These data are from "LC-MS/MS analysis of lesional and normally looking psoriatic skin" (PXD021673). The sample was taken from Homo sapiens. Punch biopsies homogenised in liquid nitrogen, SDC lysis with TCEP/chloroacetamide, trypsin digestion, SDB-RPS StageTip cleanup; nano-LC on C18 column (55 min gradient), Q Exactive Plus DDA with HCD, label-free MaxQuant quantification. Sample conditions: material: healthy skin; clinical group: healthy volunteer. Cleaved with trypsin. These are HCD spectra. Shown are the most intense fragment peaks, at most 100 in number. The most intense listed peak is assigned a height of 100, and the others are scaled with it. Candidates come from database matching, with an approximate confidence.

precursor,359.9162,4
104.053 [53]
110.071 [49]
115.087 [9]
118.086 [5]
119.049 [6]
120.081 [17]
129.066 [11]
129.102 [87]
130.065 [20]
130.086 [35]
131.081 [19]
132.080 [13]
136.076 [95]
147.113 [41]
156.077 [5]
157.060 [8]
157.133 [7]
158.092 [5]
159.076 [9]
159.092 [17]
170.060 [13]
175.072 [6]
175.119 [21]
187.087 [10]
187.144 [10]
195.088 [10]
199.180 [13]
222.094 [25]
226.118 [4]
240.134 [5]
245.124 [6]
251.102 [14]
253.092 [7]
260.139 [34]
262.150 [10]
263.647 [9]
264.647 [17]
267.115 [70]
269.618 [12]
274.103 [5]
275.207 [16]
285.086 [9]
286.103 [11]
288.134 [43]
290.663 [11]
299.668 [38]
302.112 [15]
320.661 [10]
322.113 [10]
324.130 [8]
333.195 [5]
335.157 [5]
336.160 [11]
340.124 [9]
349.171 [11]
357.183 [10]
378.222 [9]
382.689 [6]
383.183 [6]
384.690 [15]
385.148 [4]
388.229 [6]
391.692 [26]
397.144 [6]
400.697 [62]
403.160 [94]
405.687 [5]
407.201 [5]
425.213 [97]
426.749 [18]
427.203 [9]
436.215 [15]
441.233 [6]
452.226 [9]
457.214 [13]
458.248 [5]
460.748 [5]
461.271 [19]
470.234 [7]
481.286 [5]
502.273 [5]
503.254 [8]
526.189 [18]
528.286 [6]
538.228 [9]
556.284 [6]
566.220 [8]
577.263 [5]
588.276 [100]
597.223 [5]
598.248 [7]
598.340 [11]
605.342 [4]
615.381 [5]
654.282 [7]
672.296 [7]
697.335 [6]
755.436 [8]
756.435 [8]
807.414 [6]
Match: TWDYASDHGEKK, probability 0.99
Modified residues: none | Calculated mass: 1435.6368 Da | Precursor mass error: -0.8 ppm | Explained intensity: 44% | Bond coverage: 9 of 11 | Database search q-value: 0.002 | Protein: Ceruloplasmin (CP, P00450) | Neutral mass: 1435.636 Da | Peptide ends: one end was not made by the enzyme | Residues whose order the peaks leave open: T1-W2, G9-E10
What each peak is:
110.071,Imm-H
129.102,y1-H2O
130.086,y1-NH3
136.076,Imm-Y
147.113,y1
159.092,Imm-W
260.139,a2
274.103,int. ASD
275.207,y2
288.134,b2
290.663,y5-H2O++
299.668,y5++
322.113,int. SDH-H2O
324.130,int. HGE
340.124,int. SDH
357.183,y6++
385.148,b3-H2O
391.692,y7-H2O++
397.144,int. SDHG
400.697,y7++
403.160,b3
436.215,y8++
452.226,int. HGEK
461.271,y4
538.228,a4
566.220,b4